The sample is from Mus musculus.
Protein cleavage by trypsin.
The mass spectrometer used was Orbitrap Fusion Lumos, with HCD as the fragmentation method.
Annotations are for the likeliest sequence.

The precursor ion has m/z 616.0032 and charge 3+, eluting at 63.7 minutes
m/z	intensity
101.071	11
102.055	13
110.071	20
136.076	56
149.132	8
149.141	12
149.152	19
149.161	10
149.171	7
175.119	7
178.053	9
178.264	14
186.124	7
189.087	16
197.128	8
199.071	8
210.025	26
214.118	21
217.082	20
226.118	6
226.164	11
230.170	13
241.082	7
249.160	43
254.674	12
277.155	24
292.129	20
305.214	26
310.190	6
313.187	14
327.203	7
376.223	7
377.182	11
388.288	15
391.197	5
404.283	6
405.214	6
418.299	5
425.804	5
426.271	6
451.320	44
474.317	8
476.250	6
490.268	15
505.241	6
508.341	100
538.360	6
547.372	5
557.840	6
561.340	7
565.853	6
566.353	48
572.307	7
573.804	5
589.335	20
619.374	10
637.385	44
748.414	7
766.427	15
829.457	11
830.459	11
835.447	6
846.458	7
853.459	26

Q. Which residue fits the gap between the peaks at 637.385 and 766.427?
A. The spacing comes out at 129.042. That corresponds to glutamate (E), residue mass 129.043.

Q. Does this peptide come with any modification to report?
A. Yes, it carries a TMTpro tag on K13.

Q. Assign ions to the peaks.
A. 451.320: y1 +K[TMTpro], 226.164: y1++, 508.341: y2 +G, 254.674: y2++, 637.385: y3 +E, 766.427: y4 +E, 853.459: y5 +S, 277.155: b2 +YI, 376.223: b3 +V, 490.268: b4 +N, 589.335: b5 +V, 619.374: y3-H2O, 310.190: y3-H2O++, 748.414: y4-H2O, 835.447: y5-H2O, 572.307: b5-NH3, 249.160: a2, 561.340: a5, 186.124: int(VN-CO), 189.087: int(SE-CO), 199.071: int(SE-H2O), 214.118: int(VN), 217.082: int(SE), 292.129: int(YQ), 313.187: int(VNV), 327.203: int(IVN), 377.182: int(NVY), 391.197: int(VYQ), 405.214: int(YQI), 426.271: int(IVNV), 476.250: int(VNVY), 505.241: int(NVYQ), 101.071: imm Q, 102.055: imm E, 136.076: imm Y, 305.214: whole tag

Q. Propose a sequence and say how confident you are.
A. YIVNVYQISEEGK[TMTpro] (very strong)

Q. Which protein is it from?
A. Fibronectin (Fn1, P11276), residues 785 to 797.

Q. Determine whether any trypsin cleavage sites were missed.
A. There are none.

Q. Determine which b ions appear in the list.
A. b2, b3, b4 and b5.